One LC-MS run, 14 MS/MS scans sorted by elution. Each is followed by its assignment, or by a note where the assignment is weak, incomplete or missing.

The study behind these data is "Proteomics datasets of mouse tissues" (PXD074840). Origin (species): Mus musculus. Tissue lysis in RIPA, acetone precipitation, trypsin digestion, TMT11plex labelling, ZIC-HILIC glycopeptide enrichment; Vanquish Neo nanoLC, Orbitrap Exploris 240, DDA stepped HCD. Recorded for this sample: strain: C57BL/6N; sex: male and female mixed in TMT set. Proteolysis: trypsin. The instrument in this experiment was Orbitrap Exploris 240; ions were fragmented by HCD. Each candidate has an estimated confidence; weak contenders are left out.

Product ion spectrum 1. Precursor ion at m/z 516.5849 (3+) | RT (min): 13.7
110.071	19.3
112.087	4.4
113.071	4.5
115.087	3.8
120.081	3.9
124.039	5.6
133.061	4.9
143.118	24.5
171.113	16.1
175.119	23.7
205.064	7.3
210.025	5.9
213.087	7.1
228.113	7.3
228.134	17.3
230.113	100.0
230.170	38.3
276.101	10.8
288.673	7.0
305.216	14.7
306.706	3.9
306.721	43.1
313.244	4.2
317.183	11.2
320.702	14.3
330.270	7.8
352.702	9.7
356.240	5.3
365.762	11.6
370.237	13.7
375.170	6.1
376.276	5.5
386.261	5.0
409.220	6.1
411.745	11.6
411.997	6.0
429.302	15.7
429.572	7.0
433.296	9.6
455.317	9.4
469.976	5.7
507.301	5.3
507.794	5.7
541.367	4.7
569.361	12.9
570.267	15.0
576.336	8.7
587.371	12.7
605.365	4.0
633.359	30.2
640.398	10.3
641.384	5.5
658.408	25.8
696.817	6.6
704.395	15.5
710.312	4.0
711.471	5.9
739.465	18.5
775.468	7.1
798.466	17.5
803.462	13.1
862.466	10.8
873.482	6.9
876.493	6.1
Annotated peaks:
110.071 → imm(H)
112.087 → imm(R-NH3)
120.081 → imm(F)
175.119 → y1
230.170 → whole tag
409.220 → y3
570.267 → b8²⁺
710.312 → y6
Match: (tmt)-GHREEGEDFSR [90%]
Modifications: a TMT 6/10/11-plex tag on the N-terminus; Error: +0.1 ppm; Bond coverage: 3 of 10; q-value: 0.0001; Measured neutral mass: 1546.733 Da

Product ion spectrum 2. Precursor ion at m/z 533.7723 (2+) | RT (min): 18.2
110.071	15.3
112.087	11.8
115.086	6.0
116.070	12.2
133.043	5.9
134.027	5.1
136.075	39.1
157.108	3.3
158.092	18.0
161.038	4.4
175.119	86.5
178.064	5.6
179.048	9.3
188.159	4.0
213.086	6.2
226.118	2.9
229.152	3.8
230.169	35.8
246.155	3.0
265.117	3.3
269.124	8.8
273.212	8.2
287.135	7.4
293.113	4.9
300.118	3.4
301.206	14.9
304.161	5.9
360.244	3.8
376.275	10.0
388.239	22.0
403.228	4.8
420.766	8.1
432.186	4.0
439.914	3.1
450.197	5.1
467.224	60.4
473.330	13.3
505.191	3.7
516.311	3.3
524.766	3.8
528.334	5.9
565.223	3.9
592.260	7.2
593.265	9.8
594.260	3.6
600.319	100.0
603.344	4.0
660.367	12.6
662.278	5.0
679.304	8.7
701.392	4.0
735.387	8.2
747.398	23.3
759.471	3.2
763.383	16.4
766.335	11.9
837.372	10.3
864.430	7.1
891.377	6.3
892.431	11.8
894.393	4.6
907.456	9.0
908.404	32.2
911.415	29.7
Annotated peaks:
112.087 → imm(R-NH3)
136.075 → imm(Y)
157.108 → y1-H2O
158.092 → y1-NH3
175.119 → y1
213.086 → int PD
230.169 → whole tag
265.117 → int YE-CO
273.212 → a1
287.135 → y2-NH3
293.113 → int YE
300.118 → int SPD
301.206 → b1
304.161 → y2
360.244 → a2
388.239 → b2
450.197 → y3-NH3
467.224 → y3
505.191 → int PDYE
524.766 → precursor-H2O²⁺
565.223 → y4-NH3
600.319 → b4
662.278 → y5-NH3
679.304 → y5
735.387 → a5
763.383 → b5
766.335 → y6
864.430 → a6
892.431 → b6
Match: (tmt)-ASPDYER [99%]
Modifications: a TMT 6/10/11-plex tag on the N-terminus; Error: +0.6 ppm; Bond coverage: 5 of 6; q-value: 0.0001; Measured neutral mass: 1065.530 Da

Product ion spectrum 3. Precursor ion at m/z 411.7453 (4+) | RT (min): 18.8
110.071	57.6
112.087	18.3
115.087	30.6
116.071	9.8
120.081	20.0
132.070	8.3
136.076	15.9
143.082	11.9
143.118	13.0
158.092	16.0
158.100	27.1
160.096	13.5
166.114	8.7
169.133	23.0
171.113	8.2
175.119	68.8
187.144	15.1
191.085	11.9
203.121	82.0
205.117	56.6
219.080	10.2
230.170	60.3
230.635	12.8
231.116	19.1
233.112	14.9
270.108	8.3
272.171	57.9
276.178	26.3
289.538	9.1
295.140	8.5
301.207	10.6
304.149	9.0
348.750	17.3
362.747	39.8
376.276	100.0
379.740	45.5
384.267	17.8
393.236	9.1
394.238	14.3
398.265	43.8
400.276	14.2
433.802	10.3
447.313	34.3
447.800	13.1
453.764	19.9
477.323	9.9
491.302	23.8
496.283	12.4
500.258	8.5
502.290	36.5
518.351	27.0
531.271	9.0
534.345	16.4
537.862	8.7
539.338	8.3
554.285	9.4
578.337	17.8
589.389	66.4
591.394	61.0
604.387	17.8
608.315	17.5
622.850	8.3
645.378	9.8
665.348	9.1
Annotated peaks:
112.087 → imm(R-NH3)
158.092 → y1-NH3
166.114 → y2²⁺
175.119 → y1
230.170 → whole tag
230.635 → y3²⁺
301.207 → b1
400.276 → b2
622.850 → y8²⁺
Match: (tmt)-AVPSK(tmt)NEERR [90%]
Modifications: a TMT 6/10/11-plex tag on the N-terminus and a TMT 6/10/11-plex tag on K5; Error: +0.0 ppm; Bond coverage: 5 of 9; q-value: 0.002; Measured neutral mass: 1642.952 Da

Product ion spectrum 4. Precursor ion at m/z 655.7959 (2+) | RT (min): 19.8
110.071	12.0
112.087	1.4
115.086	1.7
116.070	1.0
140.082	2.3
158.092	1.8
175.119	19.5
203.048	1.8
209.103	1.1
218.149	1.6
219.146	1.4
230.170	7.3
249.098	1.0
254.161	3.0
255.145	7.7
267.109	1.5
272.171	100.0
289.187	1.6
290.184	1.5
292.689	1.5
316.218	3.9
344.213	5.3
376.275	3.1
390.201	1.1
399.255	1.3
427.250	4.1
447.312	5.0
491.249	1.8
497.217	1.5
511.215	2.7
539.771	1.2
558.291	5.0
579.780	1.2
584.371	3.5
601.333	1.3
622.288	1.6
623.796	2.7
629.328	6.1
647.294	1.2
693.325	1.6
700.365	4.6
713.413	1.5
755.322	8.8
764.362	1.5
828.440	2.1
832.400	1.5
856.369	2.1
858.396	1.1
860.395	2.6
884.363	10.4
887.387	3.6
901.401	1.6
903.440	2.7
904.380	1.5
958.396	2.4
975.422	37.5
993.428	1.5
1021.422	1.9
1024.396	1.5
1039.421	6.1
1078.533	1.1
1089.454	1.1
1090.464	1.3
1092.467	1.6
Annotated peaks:
112.087 → imm(R-NH3)
158.092 → y1-NH3
175.119 → y1
230.170 → whole tag
254.161 → y2-H2O
255.145 → y2-NH3
272.171 → y2
316.218 → a1
344.213 → b1
427.250 → b2-CH4SO
491.249 → b2
558.291 → b3-CH4SO
622.288 → b3
623.796 → precursor-CH4SO²⁺
629.328 → b4-CH4SO
693.325 → b4
700.365 → b5-CH4SO
764.362 → b5
860.395 → b6-CH4SO
975.422 → b7-CH4SO
1039.421 → b7
Match: (tmt)-NM(ox)MAAC(cam)DPR [90%] / (tmt)-NMM(ox)AAC(cam)DPR [10%]
The peaks do not settle the modification site.
Modifications: a TMT 6/10/11-plex tag on the N-terminus, oxidation on M2 and carbamidomethylation on C6; Error: -0.6 ppm; Bond coverage: 7 of 8; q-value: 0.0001; Measured neutral mass: 1309.577 Da

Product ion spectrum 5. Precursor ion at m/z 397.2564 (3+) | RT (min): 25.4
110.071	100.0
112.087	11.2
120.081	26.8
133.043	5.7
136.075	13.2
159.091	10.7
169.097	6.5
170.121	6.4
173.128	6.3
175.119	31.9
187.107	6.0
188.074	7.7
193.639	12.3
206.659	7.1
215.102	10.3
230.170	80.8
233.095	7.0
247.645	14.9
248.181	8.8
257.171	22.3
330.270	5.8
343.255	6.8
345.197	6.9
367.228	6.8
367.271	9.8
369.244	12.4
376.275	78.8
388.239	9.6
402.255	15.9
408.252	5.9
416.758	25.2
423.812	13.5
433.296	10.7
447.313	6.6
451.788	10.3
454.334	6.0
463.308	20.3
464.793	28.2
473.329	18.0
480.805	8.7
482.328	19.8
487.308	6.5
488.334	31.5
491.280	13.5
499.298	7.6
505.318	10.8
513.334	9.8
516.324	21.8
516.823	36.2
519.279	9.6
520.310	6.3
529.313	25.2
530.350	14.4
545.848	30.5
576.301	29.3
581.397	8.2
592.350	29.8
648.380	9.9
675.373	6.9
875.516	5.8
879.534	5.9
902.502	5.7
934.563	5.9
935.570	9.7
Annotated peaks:
230.170 → whole tag
376.275 → y1
487.308 → b3
505.318 → y2
Match: (tmt)-VGTVVEK(tmt) [55%] / other [45%]
Measured neutral mass: 1188.747 Da

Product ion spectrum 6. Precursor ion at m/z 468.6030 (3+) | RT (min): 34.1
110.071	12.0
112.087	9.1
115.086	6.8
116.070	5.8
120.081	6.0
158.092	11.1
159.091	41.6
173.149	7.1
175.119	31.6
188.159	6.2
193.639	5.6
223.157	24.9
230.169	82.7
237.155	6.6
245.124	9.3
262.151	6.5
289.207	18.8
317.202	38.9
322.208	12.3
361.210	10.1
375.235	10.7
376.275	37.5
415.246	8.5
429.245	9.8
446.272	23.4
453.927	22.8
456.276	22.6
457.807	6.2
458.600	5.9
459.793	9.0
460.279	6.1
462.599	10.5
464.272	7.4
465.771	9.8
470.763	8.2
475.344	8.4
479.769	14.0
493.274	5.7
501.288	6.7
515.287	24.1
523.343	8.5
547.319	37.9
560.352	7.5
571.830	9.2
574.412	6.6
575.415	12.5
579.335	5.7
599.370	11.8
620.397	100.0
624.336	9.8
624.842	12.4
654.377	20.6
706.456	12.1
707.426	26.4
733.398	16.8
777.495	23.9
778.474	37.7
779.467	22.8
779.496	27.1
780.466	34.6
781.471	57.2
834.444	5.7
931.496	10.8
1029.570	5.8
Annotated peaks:
112.087 → imm(R-NH3)
158.092 → y1-NH3
159.091 → imm(W)
175.119 → y1
193.639 → b1²⁺
230.169 → whole tag
237.155 → b2²⁺
245.124 → y2-NH3
262.151 → y2
375.235 → y3
429.245 → b5²⁺
446.272 → y4
456.276 → b2-NH3
462.599 → precursor-H2O³⁺
470.763 → b6-H2O²⁺
479.769 → b6²⁺
515.287 → b7²⁺
547.319 → y5
571.830 → b8²⁺
654.377 → b4-NH3
733.398 → y6
834.444 → y7
931.496 → y8
1029.570 → b7
Match: (tmt)-RSPTWTALSR [99%]
Modifications: a TMT 6/10/11-plex tag on the N-terminus; Error: -0.9 ppm; Bond coverage: 9 of 9; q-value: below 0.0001; Measured neutral mass: 1402.787 Da

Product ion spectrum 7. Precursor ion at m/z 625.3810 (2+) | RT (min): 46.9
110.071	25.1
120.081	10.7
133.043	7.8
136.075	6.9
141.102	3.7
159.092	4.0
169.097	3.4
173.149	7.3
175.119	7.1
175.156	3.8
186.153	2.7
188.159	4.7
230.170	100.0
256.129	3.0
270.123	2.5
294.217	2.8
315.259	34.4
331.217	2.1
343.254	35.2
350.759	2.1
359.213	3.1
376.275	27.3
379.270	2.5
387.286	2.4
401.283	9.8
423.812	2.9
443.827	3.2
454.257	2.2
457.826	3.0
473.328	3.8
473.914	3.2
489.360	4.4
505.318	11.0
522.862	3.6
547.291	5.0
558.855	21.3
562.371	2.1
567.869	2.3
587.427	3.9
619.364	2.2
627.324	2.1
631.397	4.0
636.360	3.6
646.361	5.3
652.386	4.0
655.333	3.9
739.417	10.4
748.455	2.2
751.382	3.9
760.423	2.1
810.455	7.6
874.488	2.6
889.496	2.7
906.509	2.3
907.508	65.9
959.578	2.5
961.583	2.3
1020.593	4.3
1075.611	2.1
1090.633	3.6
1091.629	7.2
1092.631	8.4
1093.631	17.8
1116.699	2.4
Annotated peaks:
120.081 → imm(F)
230.170 → whole tag
256.129 → int PAS
315.259 → a1
343.254 → b1
376.275 → y1
454.257 → y6²⁺
505.318 → y2
652.386 → y3
739.417 → y4
810.455 → y5
874.488 → b6
889.496 → y6-H2O
907.508 → y6
Match: (tmt)-IPASFEK(tmt) [99%]
Modifications: a TMT 6/10/11-plex tag on the N-terminus and a TMT 6/10/11-plex tag on K7; Error: -0.7 ppm; Bond coverage: 6 of 6; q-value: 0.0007; Measured neutral mass: 1248.747 Da

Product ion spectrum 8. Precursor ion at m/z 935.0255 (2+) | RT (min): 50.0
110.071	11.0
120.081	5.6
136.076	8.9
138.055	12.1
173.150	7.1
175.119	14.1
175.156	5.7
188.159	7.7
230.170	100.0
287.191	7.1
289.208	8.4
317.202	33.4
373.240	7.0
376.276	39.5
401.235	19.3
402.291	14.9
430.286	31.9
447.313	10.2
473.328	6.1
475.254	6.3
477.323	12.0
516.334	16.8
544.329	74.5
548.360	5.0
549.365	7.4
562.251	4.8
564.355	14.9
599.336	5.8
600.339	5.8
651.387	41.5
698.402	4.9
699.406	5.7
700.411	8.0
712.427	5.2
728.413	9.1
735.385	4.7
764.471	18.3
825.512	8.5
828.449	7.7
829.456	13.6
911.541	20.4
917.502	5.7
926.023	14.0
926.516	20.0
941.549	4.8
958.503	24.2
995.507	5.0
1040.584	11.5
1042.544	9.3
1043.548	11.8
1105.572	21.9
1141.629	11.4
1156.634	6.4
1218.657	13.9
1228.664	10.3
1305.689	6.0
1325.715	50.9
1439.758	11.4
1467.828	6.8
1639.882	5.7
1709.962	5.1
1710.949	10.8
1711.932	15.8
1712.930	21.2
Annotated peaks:
120.081 → imm(F)
230.170 → whole tag
289.208 → a1
317.202 → b1
376.276 → y1
402.291 → a2
430.286 → b2
477.323 → y2
516.334 → a3
544.329 → b3
562.251 → int PSTEF
564.355 → y3
651.387 → y4
728.413 → b5
764.471 → y5
829.456 → b6
911.541 → y6
926.023 → precursor-H2O²⁺
926.516 → precursor-NH3²⁺
958.503 → b7
1040.584 → y7
1105.572 → b8
1141.629 → y8
1218.657 → b9
1228.664 → y9
1305.689 → b10
1325.715 → y10
1439.758 → y11
Match: (tmt)-SLNPSTEFISSTK(tmt) [99%]
Modifications: a TMT 6/10/11-plex tag on the N-terminus and a TMT 6/10/11-plex tag on K13; Error: +3.6 ppm; Bond coverage: 12 of 12; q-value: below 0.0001; Measured neutral mass: 1868.036 Da

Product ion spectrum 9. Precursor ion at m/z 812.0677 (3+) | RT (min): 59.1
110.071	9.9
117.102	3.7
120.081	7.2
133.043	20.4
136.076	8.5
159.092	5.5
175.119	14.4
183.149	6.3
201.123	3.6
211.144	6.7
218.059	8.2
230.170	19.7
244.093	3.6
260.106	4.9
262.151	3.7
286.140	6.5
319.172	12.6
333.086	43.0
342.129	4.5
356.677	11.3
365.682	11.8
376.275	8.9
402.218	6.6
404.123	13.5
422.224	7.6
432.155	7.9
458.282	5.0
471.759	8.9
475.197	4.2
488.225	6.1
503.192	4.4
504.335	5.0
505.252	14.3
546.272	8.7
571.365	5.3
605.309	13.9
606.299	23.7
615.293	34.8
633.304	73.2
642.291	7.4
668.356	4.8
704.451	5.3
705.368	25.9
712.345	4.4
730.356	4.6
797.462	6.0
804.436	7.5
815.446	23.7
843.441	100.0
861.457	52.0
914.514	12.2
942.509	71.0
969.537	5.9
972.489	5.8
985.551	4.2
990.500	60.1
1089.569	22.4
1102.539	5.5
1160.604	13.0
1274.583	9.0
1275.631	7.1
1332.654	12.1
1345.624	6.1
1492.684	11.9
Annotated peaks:
133.043 → imm(C(cam))
159.092 → imm(W)
175.119 → y1
183.149 → int PL-CO
201.123 → int VT
211.144 → int PL
218.059 → int C(cam)G
230.170 → whole tag
244.093 → int GDA
260.106 → int VC(cam)
262.151 → y2
286.140 → int DAV
319.172 → y3
333.086 → int C(cam)GD
402.218 → b2
404.123 → int C(cam)GDA
422.224 → y8-H2O²⁺
432.155 → int VC(cam)GD
488.225 → y4-NH3
505.252 → y4
546.272 → b4
605.309 → a5
606.299 → y5
615.293 → b5-H2O
633.304 → b5
642.291 → int PLVC(cam)GD
705.368 → y6
712.345 → b6-H2O
730.356 → b6
804.436 → y7
815.446 → a7
843.441 → b7
861.457 → y8
914.514 → a8
942.509 → b8
972.489 → y9-H2O
990.500 → y9
1089.569 → y10
1102.539 → b9
1160.604 → y11
1274.583 → b11
1275.631 → y12
1332.654 → y13
1345.624 → b12
1492.684 → y14
Match: (tmt)-GDSGSPLVC(cam)GDAVEGVVTWGSR [99%]
Modifications: a TMT 6/10/11-plex tag on the N-terminus and carbamidomethylation on C9; Error: +0.6 ppm; Bond coverage: 19 of 21; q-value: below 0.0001; Measured neutral mass: 2433.181 Da

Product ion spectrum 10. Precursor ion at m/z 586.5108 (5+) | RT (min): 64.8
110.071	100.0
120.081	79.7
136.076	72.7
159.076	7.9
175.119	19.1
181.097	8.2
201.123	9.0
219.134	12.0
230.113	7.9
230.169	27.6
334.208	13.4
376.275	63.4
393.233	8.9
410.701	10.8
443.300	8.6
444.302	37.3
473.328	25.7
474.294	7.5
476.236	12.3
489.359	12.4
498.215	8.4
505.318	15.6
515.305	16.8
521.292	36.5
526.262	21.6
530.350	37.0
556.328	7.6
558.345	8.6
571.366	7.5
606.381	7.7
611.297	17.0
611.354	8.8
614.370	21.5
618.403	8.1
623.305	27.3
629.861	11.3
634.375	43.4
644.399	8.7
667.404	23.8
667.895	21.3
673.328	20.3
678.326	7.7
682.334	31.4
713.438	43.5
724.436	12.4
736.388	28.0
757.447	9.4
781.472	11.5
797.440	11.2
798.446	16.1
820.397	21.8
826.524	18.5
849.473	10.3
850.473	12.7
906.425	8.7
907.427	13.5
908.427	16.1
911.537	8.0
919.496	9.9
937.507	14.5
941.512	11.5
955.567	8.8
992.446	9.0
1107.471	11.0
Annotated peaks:
110.071 → imm(H)
120.081 → imm(F)
136.076 → imm(Y)
159.076 → int TG
201.123 → int TV
230.113 → int TGA
230.169 → whole tag
334.208 → y4²⁺
376.275 → y1
393.233 → b1
473.328 → y2
521.292 → b2
530.350 → y3
556.328 → y8²⁺
606.381 → a3
629.861 → y9²⁺
634.375 → b3
667.404 → y4
797.440 → b4
798.446 → y5
911.537 → y6
Match: (tmt)-YQLYTGAEPTTSEFTVLMHGPK(tmt) [99%]
Modifications: a TMT 6/10/11-plex tag on the N-terminus and a TMT 6/10/11-plex tag on K22; Error: +1.1 ppm; Bond coverage: 12 of 21; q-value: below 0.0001; Measured neutral mass: 2927.518 Da

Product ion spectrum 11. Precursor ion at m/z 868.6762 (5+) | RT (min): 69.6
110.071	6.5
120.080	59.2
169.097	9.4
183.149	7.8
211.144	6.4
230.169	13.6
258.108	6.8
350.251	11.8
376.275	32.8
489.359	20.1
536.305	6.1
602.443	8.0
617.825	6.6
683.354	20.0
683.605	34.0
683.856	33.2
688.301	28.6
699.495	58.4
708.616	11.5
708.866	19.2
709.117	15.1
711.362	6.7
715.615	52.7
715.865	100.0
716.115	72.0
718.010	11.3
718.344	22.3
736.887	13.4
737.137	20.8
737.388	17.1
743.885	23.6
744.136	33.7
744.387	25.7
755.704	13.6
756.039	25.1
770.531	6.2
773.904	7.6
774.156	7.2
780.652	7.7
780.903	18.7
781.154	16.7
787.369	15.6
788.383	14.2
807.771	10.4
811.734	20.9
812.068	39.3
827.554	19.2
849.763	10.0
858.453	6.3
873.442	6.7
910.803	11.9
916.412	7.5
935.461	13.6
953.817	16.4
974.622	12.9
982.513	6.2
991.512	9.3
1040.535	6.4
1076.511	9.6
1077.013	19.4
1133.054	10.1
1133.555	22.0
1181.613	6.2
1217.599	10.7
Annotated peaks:
110.071 → imm(H)
120.080 → imm(F)
230.169 → whole tag
350.251 → y4²⁺
376.275 → y1
489.359 → y2
602.443 → y3
699.495 → y4
770.531 → y5
807.771 → b17³⁺
827.554 → y6
910.803 → b20³⁺
953.817 → b21³⁺
974.622 → y7
991.512 → b22³⁺
1040.535 → b23³⁺
1181.613 → b8
Match: (tmt)-YRPSFVSDK(tmt)RPQTVEGDHGDEIFFVFGAPLLK(tmt) [90%]
Modifications: a TMT 6/10/11-plex tag on the N-terminus, a TMT 6/10/11-plex tag on K9 and a TMT 6/10/11-plex tag on K32; Error: +0.8 ppm; Bond coverage: 13 of 31; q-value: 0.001; Measured neutral mass: 4338.345 Da

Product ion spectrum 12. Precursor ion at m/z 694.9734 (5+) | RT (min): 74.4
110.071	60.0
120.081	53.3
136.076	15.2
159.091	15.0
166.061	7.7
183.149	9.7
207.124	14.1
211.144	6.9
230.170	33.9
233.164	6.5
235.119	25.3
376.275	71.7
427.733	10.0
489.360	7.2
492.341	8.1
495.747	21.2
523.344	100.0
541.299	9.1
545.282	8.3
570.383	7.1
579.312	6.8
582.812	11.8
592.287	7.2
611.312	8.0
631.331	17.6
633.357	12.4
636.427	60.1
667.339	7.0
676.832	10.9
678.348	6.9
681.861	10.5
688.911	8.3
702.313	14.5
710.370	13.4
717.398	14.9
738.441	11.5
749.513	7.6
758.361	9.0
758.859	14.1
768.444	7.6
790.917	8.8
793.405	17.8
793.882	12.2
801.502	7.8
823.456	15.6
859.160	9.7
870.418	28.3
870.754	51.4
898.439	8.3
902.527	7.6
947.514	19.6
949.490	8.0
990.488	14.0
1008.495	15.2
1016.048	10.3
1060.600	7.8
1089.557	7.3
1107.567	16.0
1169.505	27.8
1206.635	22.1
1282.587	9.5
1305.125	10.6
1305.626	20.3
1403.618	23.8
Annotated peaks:
110.071 → imm(H)
120.081 → imm(F)
136.076 → imm(Y)
159.091 → imm(W)
207.124 → int PH-CO
230.170 → whole tag
235.119 → int PH
376.275 → y1
523.344 → y2
579.312 → b2
636.427 → y3
749.513 → y4
793.405 → b4
870.418 → b21³⁺
870.754 → b21³⁺+i
990.488 → b6-H2O
1008.495 → b6
1016.048 → y16²⁺
1089.557 → b7-H2O
1107.567 → b7
1206.635 → b8
1305.125 → b21²⁺
1305.626 → b21²⁺+i
Match: (tmt)-WYDVQSVVPHPGSRPDSLEDDLILFK(tmt) [90%]
Modifications: a TMT 6/10/11-plex tag on the N-terminus and a TMT 6/10/11-plex tag on K26; Error: +0.5 ppm; Bond coverage: 11 of 25; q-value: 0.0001; Measured neutral mass: 3469.831 Da

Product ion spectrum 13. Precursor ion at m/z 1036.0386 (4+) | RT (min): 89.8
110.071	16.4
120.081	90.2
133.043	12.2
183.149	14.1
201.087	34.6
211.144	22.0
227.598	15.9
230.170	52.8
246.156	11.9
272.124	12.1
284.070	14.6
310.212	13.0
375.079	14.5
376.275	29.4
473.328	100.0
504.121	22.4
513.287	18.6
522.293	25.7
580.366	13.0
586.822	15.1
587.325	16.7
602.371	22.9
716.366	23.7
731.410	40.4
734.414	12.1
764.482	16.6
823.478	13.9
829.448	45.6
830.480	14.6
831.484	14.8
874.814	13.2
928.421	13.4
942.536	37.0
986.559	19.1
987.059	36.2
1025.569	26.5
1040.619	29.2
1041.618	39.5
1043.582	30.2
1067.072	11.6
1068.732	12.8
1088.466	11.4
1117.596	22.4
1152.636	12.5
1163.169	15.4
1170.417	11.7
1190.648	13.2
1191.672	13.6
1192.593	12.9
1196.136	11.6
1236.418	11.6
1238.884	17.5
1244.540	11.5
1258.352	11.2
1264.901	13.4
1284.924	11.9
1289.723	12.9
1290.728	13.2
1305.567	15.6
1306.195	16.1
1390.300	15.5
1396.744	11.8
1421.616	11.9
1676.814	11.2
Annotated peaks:
110.071 → imm(H)
120.081 → imm(F)
133.043 → imm(C(cam))
230.170 → whole tag
272.124 → int DGV
376.275 → y1
580.366 → y3
587.325 → b3
716.366 → b4
764.482 → y5
829.448 → b5
942.536 → b6
986.559 → y14²⁺
987.059 → y14²⁺+i
1025.569 → b7-H2O
1043.582 → b7
1190.648 → b8
1196.136 → y18²⁺
1289.723 → b9
1290.728 → b9+i
Match: (tmt)-IEDELITFVC(cam)ETASATC(cam)PMVHK(tmt)DGVDLAGFK(tmt) [90%]
Modifications: a TMT 6/10/11-plex tag on the N-terminus, carbamidomethylation on C10, carbamidomethylation on C17, a TMT 6/10/11-plex tag on K22 and a TMT 6/10/11-plex tag on K31; Error: +1.5 ppm; Bond coverage: 12 of 30; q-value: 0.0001; Measured neutral mass: 4140.125 Da

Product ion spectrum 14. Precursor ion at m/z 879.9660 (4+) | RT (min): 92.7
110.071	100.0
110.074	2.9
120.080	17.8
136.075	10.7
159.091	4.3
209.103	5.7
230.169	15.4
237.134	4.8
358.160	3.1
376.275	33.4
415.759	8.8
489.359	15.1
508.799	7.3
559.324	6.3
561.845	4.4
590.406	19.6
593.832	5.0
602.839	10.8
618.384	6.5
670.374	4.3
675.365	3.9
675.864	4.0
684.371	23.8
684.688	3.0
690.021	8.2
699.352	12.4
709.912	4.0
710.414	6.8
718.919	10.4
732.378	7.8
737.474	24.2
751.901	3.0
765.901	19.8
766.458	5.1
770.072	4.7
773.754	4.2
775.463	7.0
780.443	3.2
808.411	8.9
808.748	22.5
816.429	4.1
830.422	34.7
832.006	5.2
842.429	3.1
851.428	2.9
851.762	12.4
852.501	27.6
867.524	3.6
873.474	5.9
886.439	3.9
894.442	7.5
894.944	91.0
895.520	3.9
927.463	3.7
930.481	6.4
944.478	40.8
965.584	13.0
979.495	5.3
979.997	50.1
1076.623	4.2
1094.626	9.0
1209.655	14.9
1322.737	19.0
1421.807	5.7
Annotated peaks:
110.071 → imm(H)
120.080 → imm(F)
136.075 → imm(Y)
159.091 → imm(W)
209.103 → int AH
230.169 → whole tag
237.134 → int HV
358.160 → int EEV
376.275 → y1
415.759 → b3²⁺
489.359 → y2
508.799 → b4²⁺
559.324 → b5²⁺
590.406 → y3
593.832 → b6-H2O²⁺
602.839 → b6²⁺
675.365 → b7-H2O²⁺
675.864 → b7-H2O²⁺+i
684.371 → b7²⁺
699.352 → b13³⁺
732.378 → b14³⁺
737.474 → y4
765.901 → b8²⁺
770.072 → b15³⁺
808.411 → b16³⁺
808.748 → b16³⁺+i
830.422 → b9²⁺
851.428 → b17³⁺
852.501 → y5
886.439 → b10-NH3²⁺
894.944 → b10²⁺
927.463 → b19³⁺
944.478 → b11²⁺
965.584 → y6
979.997 → b12²⁺
1076.623 → y7-H2O
1094.626 → y7
1209.655 → y8
1322.737 → y9
1421.807 → y10
Match: (tmt)-K(tmt)NEWTSYYEEVAHVLDEIDFTIK(tmt) [99%]
Modifications: a TMT 6/10/11-plex tag on the N-terminus, a TMT 6/10/11-plex tag on K1 and a TMT 6/10/11-plex tag on K23; Error: -2.4 ppm; Bond coverage: 20 of 22; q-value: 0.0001; Measured neutral mass: 3515.835 Da